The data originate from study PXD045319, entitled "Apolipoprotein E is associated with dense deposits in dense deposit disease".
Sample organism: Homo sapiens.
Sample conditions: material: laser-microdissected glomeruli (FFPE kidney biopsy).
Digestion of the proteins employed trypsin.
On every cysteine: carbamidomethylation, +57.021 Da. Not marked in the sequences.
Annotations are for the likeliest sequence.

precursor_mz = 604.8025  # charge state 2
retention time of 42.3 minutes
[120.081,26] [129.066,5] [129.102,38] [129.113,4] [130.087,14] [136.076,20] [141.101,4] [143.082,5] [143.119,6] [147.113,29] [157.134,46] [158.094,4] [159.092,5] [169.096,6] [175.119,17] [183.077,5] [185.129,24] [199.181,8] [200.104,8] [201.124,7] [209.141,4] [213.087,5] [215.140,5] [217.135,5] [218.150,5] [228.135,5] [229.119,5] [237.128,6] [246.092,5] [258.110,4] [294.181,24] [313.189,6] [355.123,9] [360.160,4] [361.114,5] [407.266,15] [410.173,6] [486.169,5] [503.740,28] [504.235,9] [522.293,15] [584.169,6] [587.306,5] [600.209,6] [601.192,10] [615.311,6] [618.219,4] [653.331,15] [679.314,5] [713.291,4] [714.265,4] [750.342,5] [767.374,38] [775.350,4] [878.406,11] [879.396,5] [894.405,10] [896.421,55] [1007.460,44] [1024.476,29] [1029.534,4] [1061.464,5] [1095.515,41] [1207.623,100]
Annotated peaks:
147.113  y_1 +K
294.181  y_2 +F
407.266  y_3 +L
522.293  y_4 +D
653.331  y_5 +M
767.374  y_6 +N
896.421  y_7 +E
1024.476  y_8 +Q
1095.515  y_9 +A
185.129  b_2 +LA
313.189  b_3 +Q
129.102  y_1-H2O
130.087  y_1-NH3
750.342  y_6-NH3
878.406  y_7-H2O
879.396  y_7-NH3
1007.460  y_8-NH3
503.740  y_8-H2O^2
157.134  a_2
200.104  int AQ
201.124  int DL-CO
229.119  int DL
246.092  int NM
258.110  int QE
360.160  int MDL
120.081  F immonium
Matches:
1. LAQENMDLFK, 0.99
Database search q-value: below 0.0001 | Protein match: Catenin alpha-1 (CTNNA1, P35221) | Organism: Homo sapiens | Residues whose order the peaks leave open: none